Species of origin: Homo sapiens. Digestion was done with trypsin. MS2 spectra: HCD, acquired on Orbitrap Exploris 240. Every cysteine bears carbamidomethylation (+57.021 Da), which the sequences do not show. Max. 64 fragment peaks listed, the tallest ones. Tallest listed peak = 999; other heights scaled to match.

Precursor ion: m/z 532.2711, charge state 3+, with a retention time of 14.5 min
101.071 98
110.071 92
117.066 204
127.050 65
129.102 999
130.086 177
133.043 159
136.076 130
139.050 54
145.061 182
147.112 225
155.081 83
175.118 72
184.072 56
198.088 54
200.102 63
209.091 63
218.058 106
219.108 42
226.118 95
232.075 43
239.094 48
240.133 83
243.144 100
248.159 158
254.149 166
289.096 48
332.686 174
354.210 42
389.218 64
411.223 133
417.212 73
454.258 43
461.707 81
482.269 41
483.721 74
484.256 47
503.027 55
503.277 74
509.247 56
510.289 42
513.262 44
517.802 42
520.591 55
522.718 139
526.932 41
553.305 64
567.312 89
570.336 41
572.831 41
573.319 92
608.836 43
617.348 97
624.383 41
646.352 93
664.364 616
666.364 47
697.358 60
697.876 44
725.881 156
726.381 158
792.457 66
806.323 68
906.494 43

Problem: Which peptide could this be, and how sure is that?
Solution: GSGCAQKNKPGVYTK, 99%

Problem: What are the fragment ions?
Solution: {"101.071": "Imm-Q", "117.066": "a2", "127.050": "b2-H2O", "129.102": "y1-H2O", "130.086": "y1-NH3", "133.043": "Imm-C(cam)", "136.076": "Imm-Y", "145.061": "b2", "147.112": "y1", "155.081": "int(PG)", "184.072": "b3-H2O", "200.102": "int(AQ)", "218.058": "int(GC)", "232.075": "int(CA)", "243.144": "int(KN)", "248.159": "y2", "254.149": "int(PGV)", "289.096": "int(GCA)", "332.686": "y6²⁺", "411.223": "y3", "417.212": "int(PGVY)", "484.256": "y13³⁺", "510.289": "y4", "513.262": "y14³⁺", "517.802": "y9²⁺", "567.312": "y5", "572.831": "y10-H2O²⁺", "573.319": "y10-NH3²⁺", "608.836": "y11-NH3²⁺", "617.348": "y11²⁺", "646.352": "y6-H2O", "664.364": "y6", "697.358": "y12²⁺", "725.881": "y13²⁺", "726.381": "y13²⁺ isotope", "792.457": "y7", "906.494": "y8"}